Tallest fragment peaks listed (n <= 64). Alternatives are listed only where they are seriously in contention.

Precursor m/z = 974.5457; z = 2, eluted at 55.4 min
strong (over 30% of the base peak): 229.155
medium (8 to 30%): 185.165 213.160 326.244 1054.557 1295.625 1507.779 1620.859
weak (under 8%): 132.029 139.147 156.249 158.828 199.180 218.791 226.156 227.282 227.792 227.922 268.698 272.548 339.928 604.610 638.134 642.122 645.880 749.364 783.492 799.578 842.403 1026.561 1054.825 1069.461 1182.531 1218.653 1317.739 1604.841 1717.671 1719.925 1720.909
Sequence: IVLLDESFHPLNELVPL - 0.85
Intensity explained: 66% | Bonds covered: 6 of 16 | Source protein: Alpha-2-macroglobulin (A2M, Q7SIH1) | Taxon: Bos taurus | Observed mass: 1947.077 Da | Cleavage: one end was not made by the enzyme | Residues whose order the peaks leave open: I1-V2, L4-H9, P10-E13, P16-L17
Matched peaks: 185.17: a2, 213.16: b2, 229.16: y2, 326.24: b3, 1026.56: a9, 1054.56: b9, 1507.78: b13, 1604.84: y14-H2O, 1620.86: b14, 1719.93: b15

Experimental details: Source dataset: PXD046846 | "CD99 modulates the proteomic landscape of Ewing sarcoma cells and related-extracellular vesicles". The sample under study is from Homo sapiens. Experimental condition: strain: TC-71; material: extracellular vesicles from cell culture medium; health: Ewing sarcoma; medium: IMDM with 10% vesicle-depleted fetal bovine serum; time: 24 h conditioning; extract: RIPA lysate, tryptic digest. Proteins were cut into peptides with trypsin. MS instrument: Q Exactive.